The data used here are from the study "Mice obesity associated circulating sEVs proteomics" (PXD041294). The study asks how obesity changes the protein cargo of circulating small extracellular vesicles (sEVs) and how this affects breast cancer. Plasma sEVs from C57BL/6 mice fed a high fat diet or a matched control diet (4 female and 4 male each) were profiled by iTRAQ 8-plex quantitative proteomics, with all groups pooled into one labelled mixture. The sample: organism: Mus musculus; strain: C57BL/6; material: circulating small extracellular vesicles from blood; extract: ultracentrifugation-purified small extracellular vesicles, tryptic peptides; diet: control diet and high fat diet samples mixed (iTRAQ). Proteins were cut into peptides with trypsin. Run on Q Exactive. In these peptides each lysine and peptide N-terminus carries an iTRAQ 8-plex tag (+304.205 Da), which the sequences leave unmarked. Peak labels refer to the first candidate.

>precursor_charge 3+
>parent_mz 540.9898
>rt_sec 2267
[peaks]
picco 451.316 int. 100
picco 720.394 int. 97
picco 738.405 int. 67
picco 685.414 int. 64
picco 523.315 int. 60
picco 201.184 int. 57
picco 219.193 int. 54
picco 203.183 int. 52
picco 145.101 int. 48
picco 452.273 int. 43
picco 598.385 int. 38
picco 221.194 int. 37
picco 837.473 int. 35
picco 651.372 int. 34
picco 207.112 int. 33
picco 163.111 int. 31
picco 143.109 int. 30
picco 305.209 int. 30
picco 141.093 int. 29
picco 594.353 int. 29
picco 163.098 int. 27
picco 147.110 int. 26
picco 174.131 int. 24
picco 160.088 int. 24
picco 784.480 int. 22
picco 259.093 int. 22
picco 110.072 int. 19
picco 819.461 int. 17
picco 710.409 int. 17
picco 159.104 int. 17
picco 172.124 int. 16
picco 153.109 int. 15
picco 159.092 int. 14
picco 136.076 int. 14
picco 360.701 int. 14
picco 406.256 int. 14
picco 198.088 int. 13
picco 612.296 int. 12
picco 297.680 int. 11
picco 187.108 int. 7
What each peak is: 187.108 -> internal SV; 305.209 -> tag ion; 451.316 -> y1; 452.273 -> b1; 523.315 -> b2; 594.353 -> b3; 598.385 -> y2; 651.372 -> b4; 685.414 -> y3; 710.409 -> a5; 720.394 -> b5-H2O; 738.405 -> b5; 784.480 -> y4; 819.461 -> b6-H2O; 837.473 -> b6
Candidates, best first:
1) FAAGSVVSFK 99%
Modified residues: only the fixed ones
Monoisotopic mass: 1619.9497 Da
Matched intensity: 50%
Bond coverage: 9 of 9
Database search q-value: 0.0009
Precursor neutral mass: 1619.948 Da
Order not shown by the fragments: none